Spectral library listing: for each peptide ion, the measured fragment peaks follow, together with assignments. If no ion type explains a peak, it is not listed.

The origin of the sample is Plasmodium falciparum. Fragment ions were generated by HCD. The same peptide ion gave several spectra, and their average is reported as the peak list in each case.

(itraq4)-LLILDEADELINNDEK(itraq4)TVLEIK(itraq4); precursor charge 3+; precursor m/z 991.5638
{145.108, 380} <cleaved tag>, {199.181, 169} <int. LI-CO>, {227.176, 181} <int. LI>, {229.119, 165} <int. LD>
{230.200, 134} <a1>, {245.077, 249} <int. DE>, {258.194, 528} <b1>, {291.216, 1000} <y1>
{316.115, 152} <int. DEA>, {343.283, 134} <a2>, {358.162, 150} <int. LDE>, {404.298, 682} <y2>
{456.368, 293} <a3>, {484.362, 887} <b3>, {533.344, 262} <y3>, {597.445, 251} <b4>
{615.389, 124} <y8-H2O^2>, {624.395, 203} <y8^2>, {646.428, 309} <y4>, {712.473, 411} <b5>
{795.954, 173} <y11^2>, {796.455, 236} <y11^2 isotope>, {841.515, 152} <b6>, {852.492, 137} <y12^2>
{973.552, 285} <y14^2>, {985.575, 190} <p-H2O^3>, {985.884, 224} <p-NH3^3>, {1027.580, 163} <b8>
{1066.593, 252} <y16^2>, {1131.110, 305} <y17^2>, {1188.629, 301} <y18^2>, {1189.129, 487} <y18^2 isotope>
{1245.170, 423} <y19^2>, {1358.253, 160} <y21^2>
Match confidence: 0.99

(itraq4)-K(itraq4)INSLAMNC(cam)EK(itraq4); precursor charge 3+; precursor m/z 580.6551
{145.109, 263} <cleaved tag>, {209.156, 192} <b1^2>, {291.215, 1000} <y1>, {322.720, 612} <b3^2>
{357.231, 748} <b4-H2O^2>, {366.236, 728} <b4^2>, {402.247, 426} <y2-H2O>, {413.773, 574} <b5-H2O^2>
{420.258, 298} <y2>, {422.778, 495} <b5^2>, {458.296, 774} <b6^2>, {523.818, 93} <b7^2>
{574.980, 388} <p-NH3^3>, {644.430, 195} <b3>, {677.303, 355} <y4-NH3>, {694.331, 712} <y4>
{713.454, 322} <b4-H2O>, {731.462, 162} <b4>, {825.373, 386} <y5>, {826.539, 164} <b5-H2O>
{896.407, 334} <y6>, {915.586, 362} <b6>
Match confidence: 0.99

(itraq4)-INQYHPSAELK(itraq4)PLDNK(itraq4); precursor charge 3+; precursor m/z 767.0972
{110.071, 553} <H immonium>, {136.076, 161} <Y immonium>, {145.108, 692} <cleaved tag>, {230.197, 109} <a1>
{235.119, 165} <int. HP>, {243.109, 134} <int. NQ>, {258.193, 142} <b1>, {273.135, 65} <int. YH-CO>
{291.215, 870} <y1>, {301.130, 111} <int. YH>, {372.237, 183} <b2>, {385.172, 107} <int. PSAE>
{386.289, 45} <int. LK(itraq4)>, {388.232, 144} <y2-NH3>, {400.711, 47} <b5^2>, {405.258, 930} <y2>
{406.173, 93} <int. NQY>, {472.300, 180} <a3>, {500.295, 660} <b3>, {501.813, 95} <y6^2>
{520.286, 182} <y3>, {543.231, 60} <int. NQYH>, {558.355, 92} <y7^2>, {586.370, 53} <int. AELK(itraq4)>
{592.794, 52} <b9^2>, {598.370, 68} <int. K(itraq4)PLD>, {633.368, 93} <y4>, {635.365, 252} <a4>
{663.359, 572} <b4>, {701.911, 59} <y10^2>, {712.411, 51} <y5-H2O>, {713.401, 87} <y5-NH3>
{730.423, 1000} <y5>, {750.439, 447} <y11^2>, {770.454, 452} <int. PSAELK(itraq4)>, {772.421, 188} <a5>
{785.436, 138} <b11^2>, {800.417, 280} <b5>, {809.963, 67} <y12-H2O^2>, {1002.619, 109} <y6>
{1115.705, 45} <y7>, {1184.584, 48} <b9>, {1499.866, 90} <y11>
Match confidence: 0.99

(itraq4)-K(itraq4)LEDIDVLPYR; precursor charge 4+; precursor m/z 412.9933
{102.055, 36} <E immonium>, {136.076, 257} <Y immonium>, {145.109, 81} <cleaved tag>, {158.093, 70} <y1-NH3>
{175.120, 392} <y1>, {209.157, 37} <b1^2>, {218.122, 81} <y3^2>, {233.130, 113} <int. PY-CO>
{261.125, 37} <int. PY>, {265.700, 30} <b2^2>, {321.158, 88} <y2-NH3>, {330.222, 178} <b3^2>
{338.185, 116} <y2>, {378.731, 32} <b4-H2O^2>, {387.736, 1000} <b4^2>, {417.228, 34} <y3-H2O>
{418.210, 67} <y3-NH3>, {435.238, 652} <y3>, {444.279, 73} <b5^2>, {501.793, 659} <b6^2>
{548.323, 37} <y4>, {659.437, 24} <b3>, {774.466, 95} <b4>, {858.475, 26} <y7-NH3>
{1002.578, 83} <b6>
Match confidence: 0.99

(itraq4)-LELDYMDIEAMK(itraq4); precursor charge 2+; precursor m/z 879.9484
{104.053, 66} <M immonium>, {136.076, 160} <Y immonium>, {145.109, 597} <cleaved tag>, {215.140, 69} <int. EL-CO>
{230.199, 235} <a1>, {243.135, 133} <int. EL>, {258.194, 463} <b1>, {291.216, 909} <y1>
{358.162, 75} <int. ELD>, {359.242, 96} <a2>, {410.140, 99} <int. DYM>, {422.257, 519} <y2>
{472.327, 99} <a3>, {493.294, 598} <y3>, {500.322, 290} <b3>, {525.167, 74} <int. DYMD>
{604.327, 98} <y4-H2O>, {615.349, 1000} <b4>, {622.338, 323} <y4>, {735.422, 346} <y5>
{750.417, 83} <a5>, {778.413, 243} <b5>, {850.449, 190} <y6>, {909.455, 60} <b6>
{981.490, 156} <y7>, {1144.553, 145} <y8>, {1259.583, 136} <y9>, {1372.666, 76} <y10>
Match confidence: 0.99